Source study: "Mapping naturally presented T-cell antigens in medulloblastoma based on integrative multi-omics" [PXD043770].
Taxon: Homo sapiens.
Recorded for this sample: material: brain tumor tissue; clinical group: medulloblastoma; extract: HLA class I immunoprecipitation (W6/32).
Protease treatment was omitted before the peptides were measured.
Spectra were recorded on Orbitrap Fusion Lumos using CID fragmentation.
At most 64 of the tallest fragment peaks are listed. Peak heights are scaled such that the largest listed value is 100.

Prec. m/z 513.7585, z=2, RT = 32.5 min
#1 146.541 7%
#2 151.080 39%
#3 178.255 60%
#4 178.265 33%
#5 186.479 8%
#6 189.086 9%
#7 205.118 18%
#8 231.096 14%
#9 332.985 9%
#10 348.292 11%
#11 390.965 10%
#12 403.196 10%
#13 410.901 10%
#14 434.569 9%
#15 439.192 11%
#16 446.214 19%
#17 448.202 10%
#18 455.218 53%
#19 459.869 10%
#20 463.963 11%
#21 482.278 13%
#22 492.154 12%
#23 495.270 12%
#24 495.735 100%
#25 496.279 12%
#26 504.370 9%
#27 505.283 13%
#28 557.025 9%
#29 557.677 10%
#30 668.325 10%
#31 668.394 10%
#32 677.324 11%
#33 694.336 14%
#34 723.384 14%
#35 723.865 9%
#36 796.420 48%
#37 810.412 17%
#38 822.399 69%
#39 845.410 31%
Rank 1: TEKSTFQSV, probability 99%
Modifications: none | Precursor error: -0.5 ppm | Explained intensity: 34% | Protein: Synemin (SYNM, O15061) | Location: 1367-1375 | Protein's organism: Homo sapiens
Peak identities:
205.12  y2
668.33  y6
796.42  y7
231.10  b2
694.34  b6
822.40  b7
455.22  b8++
677.32  b6-NH3
403.20  b7-NH3++
446.21  b8-H2O++